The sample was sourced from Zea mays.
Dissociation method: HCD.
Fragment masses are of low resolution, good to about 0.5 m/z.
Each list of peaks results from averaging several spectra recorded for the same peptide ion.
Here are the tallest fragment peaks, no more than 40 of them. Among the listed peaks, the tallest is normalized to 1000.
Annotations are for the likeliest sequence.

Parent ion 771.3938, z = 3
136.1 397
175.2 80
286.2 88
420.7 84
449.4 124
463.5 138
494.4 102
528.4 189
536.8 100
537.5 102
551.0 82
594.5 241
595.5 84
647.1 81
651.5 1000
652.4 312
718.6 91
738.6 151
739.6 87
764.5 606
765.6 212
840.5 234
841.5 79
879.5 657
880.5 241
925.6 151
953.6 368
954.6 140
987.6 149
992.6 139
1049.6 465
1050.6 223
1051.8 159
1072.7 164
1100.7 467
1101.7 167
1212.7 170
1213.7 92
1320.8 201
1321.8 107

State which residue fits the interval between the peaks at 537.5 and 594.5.
A difference of 57.0 is observed; it matches glycine (G), residue mass 57.0.

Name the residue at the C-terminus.
Arginine [R].

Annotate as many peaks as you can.
175.2 -> y1 +R | 537.5 -> y4 +TNF | 594.5 -> y5 +G | 651.5 -> y6 +G | 764.5 -> y7 +L | 879.5 -> y8 +D | 992.6 -> y9 +L | 1049.6 -> y10 +G | 1212.7 -> y11 +Y | 840.5 -> b8 | 420.7 -> b8++ | 953.6 -> b9 +L | 1100.7 -> b10 +F | 551.0 -> b10++ | 1320.8 -> b12 +YG | 925.6 -> a9 | 136.1 -> imm(Y) | 595.5 -> y5 iso1 | 652.4 -> y6 iso1 | 841.5 -> b8 iso1 | 880.5 -> y8 iso1 | 954.6 -> b9 iso1 | 1050.6 -> y10 iso1 | 1101.7 -> b10 iso1 | 1213.7 -> y11 iso1 | 1321.8 -> b12 iso1

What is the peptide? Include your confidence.
1) LPTGREEGLFYGLDLGGTNFR - confident, 99%

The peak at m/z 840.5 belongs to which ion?
The annotation at m/z 840.5 is b8, which stands for the first 8 residues (LPTGREEG), charge 1+.